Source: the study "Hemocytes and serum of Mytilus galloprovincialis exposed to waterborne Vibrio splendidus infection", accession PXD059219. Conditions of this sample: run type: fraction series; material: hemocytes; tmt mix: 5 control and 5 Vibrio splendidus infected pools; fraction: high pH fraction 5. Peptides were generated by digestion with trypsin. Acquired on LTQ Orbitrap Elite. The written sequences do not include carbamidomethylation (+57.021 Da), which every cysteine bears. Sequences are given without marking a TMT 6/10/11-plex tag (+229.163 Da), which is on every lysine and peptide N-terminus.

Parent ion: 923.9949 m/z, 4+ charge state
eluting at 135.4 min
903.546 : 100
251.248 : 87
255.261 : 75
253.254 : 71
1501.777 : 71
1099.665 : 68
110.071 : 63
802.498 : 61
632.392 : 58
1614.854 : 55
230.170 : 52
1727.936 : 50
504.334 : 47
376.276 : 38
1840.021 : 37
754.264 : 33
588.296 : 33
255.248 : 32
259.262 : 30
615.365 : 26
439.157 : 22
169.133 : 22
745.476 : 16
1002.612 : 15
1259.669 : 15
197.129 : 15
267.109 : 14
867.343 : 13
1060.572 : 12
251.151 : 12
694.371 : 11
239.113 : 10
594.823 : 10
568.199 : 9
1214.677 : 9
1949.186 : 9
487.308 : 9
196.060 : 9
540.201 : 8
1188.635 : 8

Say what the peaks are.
{"110.071": "immonium H", "169.133": "int(PV-CO)", "197.129": "int(PV)", "230.170": "whole tag", "239.113": "int(HE-CO)", "251.151": "int(LH)", "267.109": "int(HE)", "376.276": "y1", "439.157": "int(HEGD)", "487.308": "y2-NH3", "504.334": "y2", "588.296": "b3", "594.823": "b6^2+", "615.365": "y3-NH3", "632.392": "y3", "694.371": "b8^2+", "745.476": "y4", "802.498": "y5", "903.546": "y6", "1002.612": "y7", "1060.572": "b5", "1099.665": "y8", "1188.635": "b6", "1214.677": "y9", "1259.669": "b7", "1501.777": "b9", "1614.854": "b10", "1727.936": "b11"}

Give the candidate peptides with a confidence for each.
1. GWDKDQAQNIILHEGDEADPVTGLQQK - 99%

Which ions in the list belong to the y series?
y1, y2, y3, y4, y5, y6, y7, y8 and y9.

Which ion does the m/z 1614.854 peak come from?
That peak, m/z 1614.854, is b10: the first 10 residues (GWDKDQAQNI), charge 1+.

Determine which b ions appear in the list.
b3, b5, b6, b7, b8, b9, b10 and b11.